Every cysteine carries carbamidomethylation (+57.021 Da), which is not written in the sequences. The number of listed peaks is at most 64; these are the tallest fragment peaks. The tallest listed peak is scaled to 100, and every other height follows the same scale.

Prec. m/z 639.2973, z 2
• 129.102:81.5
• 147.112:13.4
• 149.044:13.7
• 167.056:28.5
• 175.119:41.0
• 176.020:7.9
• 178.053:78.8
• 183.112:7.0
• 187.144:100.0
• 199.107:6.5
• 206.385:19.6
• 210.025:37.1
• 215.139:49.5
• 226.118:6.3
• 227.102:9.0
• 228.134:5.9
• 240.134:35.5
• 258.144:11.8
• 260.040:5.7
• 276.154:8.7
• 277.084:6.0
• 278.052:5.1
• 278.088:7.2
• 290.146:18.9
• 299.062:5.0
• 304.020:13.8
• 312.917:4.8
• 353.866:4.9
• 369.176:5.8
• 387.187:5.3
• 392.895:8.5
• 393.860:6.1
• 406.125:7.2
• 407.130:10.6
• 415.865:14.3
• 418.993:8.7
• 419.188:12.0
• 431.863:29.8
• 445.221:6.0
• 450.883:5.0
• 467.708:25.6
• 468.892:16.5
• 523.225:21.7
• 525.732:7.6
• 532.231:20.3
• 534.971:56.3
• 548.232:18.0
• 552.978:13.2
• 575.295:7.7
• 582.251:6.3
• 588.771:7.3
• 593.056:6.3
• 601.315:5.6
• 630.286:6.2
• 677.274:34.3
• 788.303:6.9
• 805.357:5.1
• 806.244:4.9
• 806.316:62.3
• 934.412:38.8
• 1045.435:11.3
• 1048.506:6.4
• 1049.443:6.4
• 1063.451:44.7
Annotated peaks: 187.14 -> a2, 806.32 -> y6, 215.14 -> b2, 1063.45 -> y8, 175.12 -> y1, 934.41 -> y7, 240.13 -> internal EK-18, 677.27 -> y5, 467.71 -> y7^2, 523.23 -> y8-18^2, 532.23 -> y8^2, 290.15 -> y2, 548.23 -> y4, 419.19 -> y3, 258.14 -> internal EK, 1045.44 -> y8-18, 588.77 -> y9^2, 788.30 -> y6-18, 630.29 -> p-18^2, 369.18 -> internal EKE-18, 601.32 -> b5, 387.19 -> internal EKE
Best hit: TLEKEEEEDR [99%]
Mods: none
Formula: C51H84N14O24
Theoretical neutral mass: 1276.5783 Da
Precursor error: +1.4 ppm
Bonds covered: 9 of 9
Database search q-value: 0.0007
Source protein: NACHT, LRR and PYD domains-containing protein 2 (NLRP2, Q9NX02)
Organism: Homo sapiens
Observed mass: 1276.580 Da
Stretches of unproven order: none

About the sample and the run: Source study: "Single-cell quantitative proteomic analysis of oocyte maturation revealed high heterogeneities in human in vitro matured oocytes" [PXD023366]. organism=Homo sapiens. Single oocytes lysed in RapiGest, reduced with DTT, alkylated with iodoacetamide, digested with trypsin, desalted on StageTips; label-free LC-MS/MS on a Q Exactive HF. Experimental condition: material: oocyte (single cell); time: metaphase II; treatment: in vitro maturation. Protein digestion was performed with trypsin. The measurements used Q Exactive HF as the mass spectrometer and HCD for fragmentation.